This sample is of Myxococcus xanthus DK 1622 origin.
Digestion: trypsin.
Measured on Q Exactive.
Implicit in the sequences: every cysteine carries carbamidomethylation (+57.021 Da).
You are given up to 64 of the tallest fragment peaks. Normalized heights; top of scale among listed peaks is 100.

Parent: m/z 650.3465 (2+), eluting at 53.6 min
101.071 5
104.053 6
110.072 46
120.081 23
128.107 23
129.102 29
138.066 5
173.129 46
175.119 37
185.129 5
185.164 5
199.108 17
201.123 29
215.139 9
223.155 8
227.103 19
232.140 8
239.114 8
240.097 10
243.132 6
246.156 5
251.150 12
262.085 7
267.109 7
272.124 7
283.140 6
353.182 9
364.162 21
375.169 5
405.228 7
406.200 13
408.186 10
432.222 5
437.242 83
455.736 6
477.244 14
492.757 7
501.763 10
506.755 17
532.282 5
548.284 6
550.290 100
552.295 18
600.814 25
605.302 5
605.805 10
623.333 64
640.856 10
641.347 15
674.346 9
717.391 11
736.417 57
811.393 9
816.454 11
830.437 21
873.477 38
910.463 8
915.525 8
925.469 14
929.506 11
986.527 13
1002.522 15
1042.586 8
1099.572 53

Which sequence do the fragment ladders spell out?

Neutral mass 1298.678 Da (precursor m/z 650.3465, 2+).

Reading the y ions from the C-terminus, with water plus a proton (19.018) as the start:
y1 175.119: +156.101 = R
y3 405.228: +230.109 = possibly E + T, or M + V
y4 552.295: +147.067 = F
y5 623.333: +71.038 = A
y6 736.417: +113.084 = L/I
y7 873.477: +137.060 = H
y8 1002.522: +129.045 = E
y9 1099.572: +97.050 = P
Delta mass, final y ion to intact peptide (MH+): 200.11 = possibly L/I + S, or T + V

Together the steps give <gap 200.11>PEHLAF<gap 230.109>R, with each open stretch written as its mass. I and L are not distinguished.

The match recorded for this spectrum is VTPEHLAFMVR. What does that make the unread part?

The gap of 200.11 is VT, calculated 200.116.
The gap of 230.109 is MV, calculated 230.109.
The whole peptide comes to 1298.681 Da, against 1298.678 measured.

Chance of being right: 0.99
Marked peaks: 104.053 (imm M), 110.072 (imm H), 120.081 (imm F), 173.129 (a2), 175.119 (y1), 185.129 (internal-LA), 199.108 (internal-TP), 201.123 (b2), 223.155 (internal-HL-CO), 227.103 (internal-PE), 239.114 (internal-EH-CO), 251.150 (internal-HL), 267.109 (internal-EH), 364.162 (internal-PEH), 405.228 (y3), 437.242 (y7^2+), 477.244 (internal-PEHL), 492.757 (y8-H2O^2+), 501.763 (y8^2+), 548.284 (internal-PEHLA), 550.290 (y9^2+), 552.295 (y4), 600.814 (y10^2+), 623.333 (y5), 641.347 (prec-H2O^2+), 736.417 (y6), 873.477 (y7), 1002.522 (y8), 1099.572 (y9)